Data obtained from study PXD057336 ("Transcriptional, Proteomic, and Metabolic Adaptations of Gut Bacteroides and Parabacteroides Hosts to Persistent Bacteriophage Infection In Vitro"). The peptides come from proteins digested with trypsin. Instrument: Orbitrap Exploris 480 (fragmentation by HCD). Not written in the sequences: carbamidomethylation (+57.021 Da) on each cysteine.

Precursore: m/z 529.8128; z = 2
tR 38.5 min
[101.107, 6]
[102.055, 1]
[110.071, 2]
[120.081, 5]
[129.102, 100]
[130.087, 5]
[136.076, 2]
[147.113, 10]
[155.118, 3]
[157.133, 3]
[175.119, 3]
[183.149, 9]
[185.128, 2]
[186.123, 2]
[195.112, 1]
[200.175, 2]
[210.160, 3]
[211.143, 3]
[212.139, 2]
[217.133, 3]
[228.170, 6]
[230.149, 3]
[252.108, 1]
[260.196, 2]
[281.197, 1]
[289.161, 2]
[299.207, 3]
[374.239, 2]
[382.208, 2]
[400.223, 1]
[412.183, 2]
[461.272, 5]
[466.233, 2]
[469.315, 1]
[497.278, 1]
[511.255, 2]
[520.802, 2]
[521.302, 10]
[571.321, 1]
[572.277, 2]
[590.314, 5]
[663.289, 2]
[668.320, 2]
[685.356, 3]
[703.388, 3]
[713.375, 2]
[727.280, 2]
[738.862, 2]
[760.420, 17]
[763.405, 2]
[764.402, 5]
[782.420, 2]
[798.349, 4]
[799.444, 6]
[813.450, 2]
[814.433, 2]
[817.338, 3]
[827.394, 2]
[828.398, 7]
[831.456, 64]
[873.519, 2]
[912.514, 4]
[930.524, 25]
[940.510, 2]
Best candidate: KVAGLESNIK
Chance of being right: 99%
Alternatives: none close
Modified residues: none
Molecular formula: C46H83N13O15
Calculated mass: 1057.6132 Da
Precursor error: -2.0 ppm
Explained intensity: 72%
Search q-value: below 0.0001
Measured neutral mass: 1057.611 Da
Residues whose order the peaks leave open: G4-L5
Ion assignments:
[101.107, 6] <a1>
[102.055, 1] <immonium E>
[110.071, 2] <?>
[120.081, 5] <?>
[129.102, 100] <y1-H2O>
[130.087, 5] <y1-NH3>
[136.076, 2] <?>
[147.113, 10] <y1>
[155.118, 3] <?>
[157.133, 3] <?>
[175.119, 3] <?>
[183.149, 9] <?>
[185.128, 2] <?>
[186.123, 2] <?>
[195.112, 1] <?>
[200.175, 2] <a2>
[210.160, 3] <b2-H2O>
[211.143, 3] <b2-NH3>
[212.139, 2] <?>
[217.133, 3] <?>
[228.170, 6] <b2>
[230.149, 3] <?>
[252.108, 1] <?>
[260.196, 2] <y2>
[281.197, 1] <b3-H2O>
[289.161, 2] <?>
[299.207, 3] <b3>
[374.239, 2] <y3>
[382.208, 2] <?>
[400.223, 1] <b8 2+>
[412.183, 2] <?>
[461.272, 5] <y4>
[466.233, 2] <?>
[469.315, 1] <b5>
[497.278, 1] <?>
[511.255, 2] <?>
[520.802, 2] <?>
[521.302, 10] <parent-NH3 2+>
[571.321, 1] <?>
[572.277, 2] <?>
[590.314, 5] <y5>
[663.289, 2] <?>
[668.320, 2] <?>
[685.356, 3] <?>
[703.388, 3] <?>
[713.375, 2] <?>
[727.280, 2] <?>
[738.862, 2] <?>
[760.420, 17] <y7>
[763.405, 2] <?>
[764.402, 5] <?>
[782.420, 2] <?>
[798.349, 4] <?>
[799.444, 6] <?>
[813.450, 2] <y8-H2O>
[814.433, 2] <y8-NH3>
[817.338, 3] <?>
[827.394, 2] <?>
[828.398, 7] <?>
[831.456, 64] <y8>
[873.519, 2] <?>
[912.514, 4] <b9>
[930.524, 25] <y9>
[940.510, 2] <?>